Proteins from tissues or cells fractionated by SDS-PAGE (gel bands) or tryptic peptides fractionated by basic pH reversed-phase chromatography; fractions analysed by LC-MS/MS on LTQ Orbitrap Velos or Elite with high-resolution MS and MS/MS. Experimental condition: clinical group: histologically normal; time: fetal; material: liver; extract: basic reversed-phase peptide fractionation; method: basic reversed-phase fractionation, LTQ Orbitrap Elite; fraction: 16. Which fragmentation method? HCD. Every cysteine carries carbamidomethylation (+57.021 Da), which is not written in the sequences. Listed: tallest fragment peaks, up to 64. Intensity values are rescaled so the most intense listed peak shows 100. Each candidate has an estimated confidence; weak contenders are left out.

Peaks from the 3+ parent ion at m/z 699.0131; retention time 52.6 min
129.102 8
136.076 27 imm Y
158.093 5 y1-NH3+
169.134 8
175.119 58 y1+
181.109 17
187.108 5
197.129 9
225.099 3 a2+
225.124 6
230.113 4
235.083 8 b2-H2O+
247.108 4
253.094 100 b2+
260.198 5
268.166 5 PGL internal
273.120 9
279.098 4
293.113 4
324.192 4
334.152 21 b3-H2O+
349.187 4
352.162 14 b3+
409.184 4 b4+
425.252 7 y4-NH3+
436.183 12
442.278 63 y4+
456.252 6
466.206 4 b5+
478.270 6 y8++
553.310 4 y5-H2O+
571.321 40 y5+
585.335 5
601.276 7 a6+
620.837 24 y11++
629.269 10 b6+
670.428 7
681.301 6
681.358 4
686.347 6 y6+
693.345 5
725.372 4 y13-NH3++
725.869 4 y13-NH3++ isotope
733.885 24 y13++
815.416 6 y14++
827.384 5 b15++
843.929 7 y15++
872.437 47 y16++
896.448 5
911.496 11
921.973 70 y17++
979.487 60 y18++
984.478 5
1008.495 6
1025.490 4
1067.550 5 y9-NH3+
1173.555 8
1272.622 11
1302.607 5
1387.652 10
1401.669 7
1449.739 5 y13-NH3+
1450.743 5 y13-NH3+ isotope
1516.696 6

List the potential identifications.
HDVGGYPEGVERIDEPGLR, probability 99%

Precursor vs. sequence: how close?
The calculated m/z equals 699.0116; accordingly, the error equals +2.1 ppm.

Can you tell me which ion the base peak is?
The ion at m/z 253.094 is b2+, corresponding to the first 2 residues (HD), charge 1+.